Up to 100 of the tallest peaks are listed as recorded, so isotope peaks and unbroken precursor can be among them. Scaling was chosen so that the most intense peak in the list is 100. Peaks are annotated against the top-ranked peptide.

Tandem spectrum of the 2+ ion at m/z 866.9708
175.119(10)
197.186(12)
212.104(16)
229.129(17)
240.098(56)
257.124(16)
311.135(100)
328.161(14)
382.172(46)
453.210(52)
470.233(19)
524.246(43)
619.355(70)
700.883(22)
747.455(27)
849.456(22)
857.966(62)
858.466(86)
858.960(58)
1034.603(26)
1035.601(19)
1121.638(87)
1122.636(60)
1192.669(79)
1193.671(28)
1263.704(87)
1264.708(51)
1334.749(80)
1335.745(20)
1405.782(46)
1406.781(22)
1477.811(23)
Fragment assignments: -
Hits: not identified

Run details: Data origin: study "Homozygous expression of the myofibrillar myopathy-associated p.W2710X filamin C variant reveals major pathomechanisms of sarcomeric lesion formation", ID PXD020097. Material from Mus musculus was analysed. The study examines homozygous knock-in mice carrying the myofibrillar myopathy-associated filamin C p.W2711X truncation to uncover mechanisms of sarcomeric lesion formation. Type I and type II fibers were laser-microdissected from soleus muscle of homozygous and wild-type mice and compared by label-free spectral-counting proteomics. Recorded for this sample: material: soleus muscle fiber sarcoplasm, laser-microdissected; extract: tryptic digest. The sample was digested using trypsin. The experiment used Q Exactive as its mass spectrometer.